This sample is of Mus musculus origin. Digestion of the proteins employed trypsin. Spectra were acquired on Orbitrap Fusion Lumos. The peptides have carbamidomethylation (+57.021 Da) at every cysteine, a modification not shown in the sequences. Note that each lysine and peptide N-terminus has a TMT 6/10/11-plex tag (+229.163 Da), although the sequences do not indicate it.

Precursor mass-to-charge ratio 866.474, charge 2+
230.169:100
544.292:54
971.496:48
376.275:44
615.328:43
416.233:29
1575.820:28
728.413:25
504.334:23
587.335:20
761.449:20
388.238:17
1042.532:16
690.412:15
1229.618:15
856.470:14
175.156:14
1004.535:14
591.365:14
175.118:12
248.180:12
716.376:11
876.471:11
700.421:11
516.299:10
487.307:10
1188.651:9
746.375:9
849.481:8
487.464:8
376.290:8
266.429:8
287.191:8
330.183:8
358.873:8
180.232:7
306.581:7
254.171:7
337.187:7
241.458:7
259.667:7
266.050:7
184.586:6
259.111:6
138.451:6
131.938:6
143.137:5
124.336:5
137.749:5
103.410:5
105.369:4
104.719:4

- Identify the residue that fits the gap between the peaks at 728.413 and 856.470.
  Peak-to-peak difference 128.057; matches glutamine (Q), residue mass 128.059.

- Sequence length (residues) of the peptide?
  A total of 11 residues.

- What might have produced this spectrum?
  GEQALQDAWQK
ID confidence: 0.99
Other contenders: none

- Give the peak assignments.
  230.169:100 [whole tag]
544.292:54 [b3]
971.496:48 [b7]
376.275:44 [y1]
615.328:43 [b4]
416.233:29 [b2]
1575.820:28 [?]
728.413:25 [b5]
504.334:23 [y2]
587.335:20 [a4]
761.449:20 [y4]
388.238:17 [a2]
1042.532:16 [b8]
690.412:15 [y3]
1229.618:15 [?]
856.470:14 [b6]
175.156:14 [?]
1004.535:14 [y6]
591.365:14 [?]
175.118:12 [?]
248.180:12 [?]
716.376:11 [?]
876.471:11 [y5]
700.421:11 [a5]
516.299:10 [a3]
487.307:10 [y2-NH3]
1188.651:9 [y8]
746.375:9 [?]
849.481:8 [?]
487.464:8 [?]
376.290:8 [?]
266.429:8 [?]
287.191:8 [b1]
330.183:8 [?]
358.873:8 [?]
180.232:7 [?]
306.581:7 [?]
254.171:7 [?]
337.187:7 [?]
241.458:7 [?]
259.667:7 [?]
266.050:7 [?]
184.586:6 [?]
259.111:6 [?]
138.451:6 [?]
131.938:6 [?]
143.137:5 [?]
124.336:5 [?]
137.749:5 [?]
103.410:5 [?]
105.369:4 [?]
104.719:4 [?]

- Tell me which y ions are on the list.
  y1, y2, y3, y4, y5, y6 and y8.

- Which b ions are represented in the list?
  b1, b2, b3, b4, b5, b6, b7 and b8.

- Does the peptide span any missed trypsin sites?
  No, none.